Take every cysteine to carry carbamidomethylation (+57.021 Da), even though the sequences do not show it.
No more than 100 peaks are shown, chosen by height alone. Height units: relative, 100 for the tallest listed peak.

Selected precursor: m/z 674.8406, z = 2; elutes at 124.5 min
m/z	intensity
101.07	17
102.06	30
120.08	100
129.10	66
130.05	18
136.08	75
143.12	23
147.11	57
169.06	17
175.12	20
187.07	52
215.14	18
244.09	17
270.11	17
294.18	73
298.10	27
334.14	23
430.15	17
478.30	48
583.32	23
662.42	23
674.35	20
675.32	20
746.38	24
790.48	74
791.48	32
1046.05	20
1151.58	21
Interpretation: EGEDQGAAIALFK (confident, 99%)
Modified residues: none | Monoisotopic mass: 1347.6670 Da | Error: -0.3 ppm | Share of listed intensity explained: 64% | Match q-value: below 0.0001 | Protein match: CENP-V/GFA domain-containing protein (THAPSDRAFT_4783, B8C0A2) | Measured neutral mass: 1347.667 Da
Marked peaks: 101.07 [immonium Q] | 102.06 [a1] | 120.08 [immonium F] | 129.10 [y1-H2O] | 147.11 [y1] | 169.06 [b2-H2O] | 187.07 [b2] | 244.09 [internal-DQ] | 294.18 [y2] | 298.10 [b3-H2O] | 430.15 [internal-GEDQ] | 478.30 [y4] | 662.42 [y6] | 790.48 [y8]

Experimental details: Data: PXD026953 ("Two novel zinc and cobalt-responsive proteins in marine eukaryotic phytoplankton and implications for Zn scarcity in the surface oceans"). Sample conditions: organism: Thalassiosira pseudonana; strain: CCMP1335; material: whole cells; treatment: zinc added (no cobalt); time: log phase; medium: EDTA-buffered trace metal seawater medium. The digesting enzyme was trypsin. The mass spectrometer was Q Exactive.